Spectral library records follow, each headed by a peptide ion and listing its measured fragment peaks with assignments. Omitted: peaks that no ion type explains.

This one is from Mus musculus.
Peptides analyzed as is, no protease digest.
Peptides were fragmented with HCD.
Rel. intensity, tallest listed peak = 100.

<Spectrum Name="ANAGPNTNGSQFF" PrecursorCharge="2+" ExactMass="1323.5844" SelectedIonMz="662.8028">
<masses>101.072 120.081 129.066 166.086 169.061 186.088 198.088 212.103 216.098 257.125 269.125 273.119 297.120 313.155 314.146 420.187 423.203 484.216 508.215 525.242 609.263 626.291 681.296 699.305 723.306 780.326 866.375 867.357 884.385 994.434 995.418 1011.454 1012.445</masses>
<heights>7 100 1 24 3 14 2 3 3 5 3 2 3 21 3 2 2 2 2 2 3 2 2 2 2 2 4 1 2 3 5 1 5</heights>
<label>"imm Q" "imm F" "internal AG" "y1" "b2-NH3" "b2" "internal NT-H2O" "internal PN" "internal NT" "b3" "internal GPN" "internal TNG" "b4-NH3" "y2" "b4" "internal GSQF" "y3-H2O" "internal PNTNG" "b6-NH3" "b6" "b7-NH3" "b7" "y6-H2O" "y6" "b8-NH3" "b9-NH3" "b10-H2O" "b10-NH3" "b10" "b11-H2O" "b11-NH3" "y9" "b11"</label>
</Spectrum>
Conf.: near certain

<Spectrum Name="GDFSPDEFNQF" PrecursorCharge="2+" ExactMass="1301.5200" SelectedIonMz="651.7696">
<masses>120.081 145.061 166.087 173.056 276.135 277.119 294.145 320.125 342.130 389.147 390.178 391.162 407.157 489.199 603.242 731.302 879.354 896.382</masses>
<heights>100 11 22 5 10 11 5 10 13 6 3 4 8 6 5 4 4 4</heights>
<label>"imm F" "a2" "y1" "b2" "y2-H2O" "y2-NH3" "y2" "b3" "internal PDE" "b4-H2O" "y3-H2O" "y3-NH3" "b4" "internal PDEF" "internal PDEFN" "internal PDEFNQ" "y7-NH3" "y7"</label>
</Spectrum>
Conf.: near certain

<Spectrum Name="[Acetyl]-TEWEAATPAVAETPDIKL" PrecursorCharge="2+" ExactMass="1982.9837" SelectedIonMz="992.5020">
<masses>159.092 255.098 260.198 431.193 459.189 585.362 588.232 659.269 686.410 730.306 886.491 1153.650 1254.698</masses>
<heights>100 20 35 18 54 50 79 72 21 27 20 77 29</heights>
<label>"imm W" "b2-H2O" "y2" "a3" "b3" "y5" "b4" "b5" "y6" "b6" "y8" "y11" "y12"</label>
</Spectrum>
Conf.: near certain